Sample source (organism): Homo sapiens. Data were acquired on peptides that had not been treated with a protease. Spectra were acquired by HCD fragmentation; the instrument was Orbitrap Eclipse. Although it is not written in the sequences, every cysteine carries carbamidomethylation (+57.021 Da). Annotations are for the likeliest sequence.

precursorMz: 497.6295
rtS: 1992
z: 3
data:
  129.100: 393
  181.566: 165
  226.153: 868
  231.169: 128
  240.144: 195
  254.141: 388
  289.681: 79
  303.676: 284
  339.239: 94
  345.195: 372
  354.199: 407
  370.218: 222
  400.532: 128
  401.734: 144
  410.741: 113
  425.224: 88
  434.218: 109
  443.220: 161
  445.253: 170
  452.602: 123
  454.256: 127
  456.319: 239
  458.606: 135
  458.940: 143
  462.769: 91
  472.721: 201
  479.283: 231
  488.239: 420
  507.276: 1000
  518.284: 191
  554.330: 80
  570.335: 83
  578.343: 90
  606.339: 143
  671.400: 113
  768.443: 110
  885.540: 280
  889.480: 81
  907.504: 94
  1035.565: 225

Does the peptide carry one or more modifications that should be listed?
No, none to report.

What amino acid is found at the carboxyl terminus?
V = valine.

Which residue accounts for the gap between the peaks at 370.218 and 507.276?
The distance between the peaks is 137.058, which fits the residue mass of histidine (H), 137.059.

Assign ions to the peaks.
231.169 y2, 456.319 y4, 671.400 y6, 885.540 y8, 370.218 b3, 507.276 b4, 254.141 b4++, 606.339 b5, 303.676 b5++, 354.199 b6++, 410.741 b7++, 907.504 b8, 454.256 b8++, 1035.565 b9, 518.284 b9++, 345.195 b6-H2O++, 401.734 b7-H2O++, 445.253 b8-H2O++, 479.283 a4, 226.153 internal PK, 339.239 internal PKI

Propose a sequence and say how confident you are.
#1 RVNHVTLSQPKIV, secure, 99%

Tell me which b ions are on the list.
b3, b4, b5, b6, b7, b8 and b9.

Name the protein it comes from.
Beta-2-microglobulin (B2M, P61769), residues 101 to 113.

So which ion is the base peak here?
m/z 507.276 is labelled b4, which refers to the first 4 residues (RVNH), charge 1+.